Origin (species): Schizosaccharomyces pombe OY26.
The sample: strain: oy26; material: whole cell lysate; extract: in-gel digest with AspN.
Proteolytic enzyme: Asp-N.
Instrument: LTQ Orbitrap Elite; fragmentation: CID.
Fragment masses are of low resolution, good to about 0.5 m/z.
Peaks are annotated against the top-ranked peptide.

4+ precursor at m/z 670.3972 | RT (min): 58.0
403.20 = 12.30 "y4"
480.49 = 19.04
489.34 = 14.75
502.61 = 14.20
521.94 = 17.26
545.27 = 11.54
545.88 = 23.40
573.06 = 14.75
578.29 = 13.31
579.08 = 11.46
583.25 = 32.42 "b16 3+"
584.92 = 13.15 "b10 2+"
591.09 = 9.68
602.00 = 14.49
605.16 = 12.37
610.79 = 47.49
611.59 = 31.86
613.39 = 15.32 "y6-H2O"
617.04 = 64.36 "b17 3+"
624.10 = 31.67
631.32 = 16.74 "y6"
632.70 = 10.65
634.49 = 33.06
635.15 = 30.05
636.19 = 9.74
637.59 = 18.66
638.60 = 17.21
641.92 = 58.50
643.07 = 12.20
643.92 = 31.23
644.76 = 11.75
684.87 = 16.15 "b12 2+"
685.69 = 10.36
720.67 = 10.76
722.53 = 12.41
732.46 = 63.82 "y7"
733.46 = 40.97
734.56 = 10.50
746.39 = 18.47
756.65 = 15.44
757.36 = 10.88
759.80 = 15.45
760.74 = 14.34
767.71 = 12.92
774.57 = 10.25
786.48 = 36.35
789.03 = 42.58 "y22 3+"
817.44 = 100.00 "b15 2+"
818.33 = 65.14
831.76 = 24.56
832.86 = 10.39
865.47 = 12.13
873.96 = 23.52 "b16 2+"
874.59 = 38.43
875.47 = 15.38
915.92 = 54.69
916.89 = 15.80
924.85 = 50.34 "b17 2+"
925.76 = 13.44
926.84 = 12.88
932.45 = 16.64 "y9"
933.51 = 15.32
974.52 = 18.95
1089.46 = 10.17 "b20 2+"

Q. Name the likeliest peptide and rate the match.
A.
1. DAKKAEKLRQSLPPALTVTEVGKKA: firm

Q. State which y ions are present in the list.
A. y4, y6, y7, y9 and y22.

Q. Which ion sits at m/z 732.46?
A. Ion: y7. m/z: 732.46. Corresponds to the last 7 residues (TEVGKKA), charge 1+.

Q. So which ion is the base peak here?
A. m/z 817.44 is b15 2+: the first 15 residues (DAKKAEKLRQSLPPA), charge 2+.